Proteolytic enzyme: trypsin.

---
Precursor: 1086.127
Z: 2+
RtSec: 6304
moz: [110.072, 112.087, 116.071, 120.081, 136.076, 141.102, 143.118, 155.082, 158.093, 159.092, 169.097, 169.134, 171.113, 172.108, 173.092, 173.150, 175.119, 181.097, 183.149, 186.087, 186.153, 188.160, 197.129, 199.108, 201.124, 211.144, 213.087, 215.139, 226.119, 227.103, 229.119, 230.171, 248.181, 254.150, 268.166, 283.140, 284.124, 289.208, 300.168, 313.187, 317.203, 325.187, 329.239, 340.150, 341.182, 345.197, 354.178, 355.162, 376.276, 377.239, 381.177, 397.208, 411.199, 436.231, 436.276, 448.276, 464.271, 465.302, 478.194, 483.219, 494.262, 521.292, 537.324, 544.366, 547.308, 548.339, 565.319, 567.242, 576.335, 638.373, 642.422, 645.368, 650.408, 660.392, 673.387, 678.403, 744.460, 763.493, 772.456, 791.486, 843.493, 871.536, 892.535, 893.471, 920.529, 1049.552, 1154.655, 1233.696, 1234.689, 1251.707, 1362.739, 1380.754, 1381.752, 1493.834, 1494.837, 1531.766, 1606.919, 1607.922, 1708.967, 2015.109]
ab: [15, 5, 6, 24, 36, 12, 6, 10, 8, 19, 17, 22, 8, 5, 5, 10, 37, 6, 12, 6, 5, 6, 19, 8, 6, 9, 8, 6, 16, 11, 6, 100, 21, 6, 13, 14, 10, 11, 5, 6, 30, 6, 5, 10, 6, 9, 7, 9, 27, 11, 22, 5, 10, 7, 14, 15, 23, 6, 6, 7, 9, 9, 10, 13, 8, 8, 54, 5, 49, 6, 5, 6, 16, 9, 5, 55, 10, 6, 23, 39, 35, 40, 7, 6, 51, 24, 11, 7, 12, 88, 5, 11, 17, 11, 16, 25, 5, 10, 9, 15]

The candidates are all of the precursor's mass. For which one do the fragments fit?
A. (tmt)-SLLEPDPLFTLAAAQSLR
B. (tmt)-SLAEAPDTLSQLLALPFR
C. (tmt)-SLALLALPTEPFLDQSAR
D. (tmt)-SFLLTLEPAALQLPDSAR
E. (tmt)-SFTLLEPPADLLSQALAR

Answer: E
Matched b and y ions by option: 3 for A, 2 for B, 2 for C, 6 for D and 14 for E.

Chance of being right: 0.90
Matched peaks:
Imm-R-NH3	112.087
Imm-F	120.081
y1-NH3	158.093
y1	175.119
tag ion	230.171
internal-PAD	284.124
a1	289.208
internal-QAL	313.187
b1	317.203
internal-PPAD	381.177
internal-PADL	397.208
a2	436.276
b2	464.271
internal-PPADL	494.262
a3	537.324
b3-H2O	547.308
b3	565.319
y6	645.368
a4	650.408
b4-H2O	660.392
b4	678.403
a5	763.493
b5	791.486
y8	871.536
a6	892.535
b6	920.529
y11	1154.655
y12-H2O	1233.696
y12-NH3	1234.689
y12	1251.707
y13-H2O	1362.739
y13	1380.754
y13 isotope	1381.752
y14	1493.834
y14 isotope	1494.837
y15	1606.919